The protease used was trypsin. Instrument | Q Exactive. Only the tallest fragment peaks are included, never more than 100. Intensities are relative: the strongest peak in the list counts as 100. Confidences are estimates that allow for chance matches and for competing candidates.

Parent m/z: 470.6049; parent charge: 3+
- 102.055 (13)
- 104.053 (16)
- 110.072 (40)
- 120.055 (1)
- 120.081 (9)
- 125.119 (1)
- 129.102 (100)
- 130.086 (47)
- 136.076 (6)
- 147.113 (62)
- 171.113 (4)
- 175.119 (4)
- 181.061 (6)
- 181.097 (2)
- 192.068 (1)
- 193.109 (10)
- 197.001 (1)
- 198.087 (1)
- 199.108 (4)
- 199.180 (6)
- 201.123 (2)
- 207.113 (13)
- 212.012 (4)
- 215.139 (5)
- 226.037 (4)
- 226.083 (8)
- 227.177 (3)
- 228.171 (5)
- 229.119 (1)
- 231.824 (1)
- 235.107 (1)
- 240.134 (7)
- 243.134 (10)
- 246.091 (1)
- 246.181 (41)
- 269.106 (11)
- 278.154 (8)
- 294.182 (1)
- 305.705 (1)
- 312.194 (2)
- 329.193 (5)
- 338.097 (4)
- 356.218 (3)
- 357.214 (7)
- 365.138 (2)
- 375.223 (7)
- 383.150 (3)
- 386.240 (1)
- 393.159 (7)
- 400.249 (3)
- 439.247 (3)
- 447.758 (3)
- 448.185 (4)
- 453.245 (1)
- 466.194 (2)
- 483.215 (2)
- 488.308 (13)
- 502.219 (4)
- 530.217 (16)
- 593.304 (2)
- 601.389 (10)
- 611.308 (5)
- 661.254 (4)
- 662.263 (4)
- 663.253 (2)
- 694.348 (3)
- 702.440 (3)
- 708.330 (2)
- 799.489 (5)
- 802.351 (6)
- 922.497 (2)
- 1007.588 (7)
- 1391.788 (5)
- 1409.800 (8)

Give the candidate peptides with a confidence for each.
[-17.0265]-QNEKKPTLIEVK
Probability correct: 0.99

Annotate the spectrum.
y1 147.113
y2 246.181
y3 375.223
y4 488.308
y5 601.389
y6 702.440
y7 799.489
y7^2+ 400.249
b2 226.083
b4 483.215
b5 611.308
b8 922.497
y1-18 129.102
y1-17 130.086
y2-18 228.171
y3-18 357.214
b3-17 338.097
b4-17 466.194
b5-18 593.304
b8-17^2+ 453.245
a2 198.087
parent 1409.800
internal-PTL-18 294.182
internal-PTL 312.194
internal-LIE 356.218
internal-EKK 386.240
E immonium 102.055

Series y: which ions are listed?
y1, y2, y3, y4, y5, y6 and y7.

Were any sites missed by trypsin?
1 (after K4).

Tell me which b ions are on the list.
b2, b4, b5 and b8.

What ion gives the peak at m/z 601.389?
The peak at m/z 601.389 is assigned to y5, which represents the last 5 residues (LIEVK), charge 1+.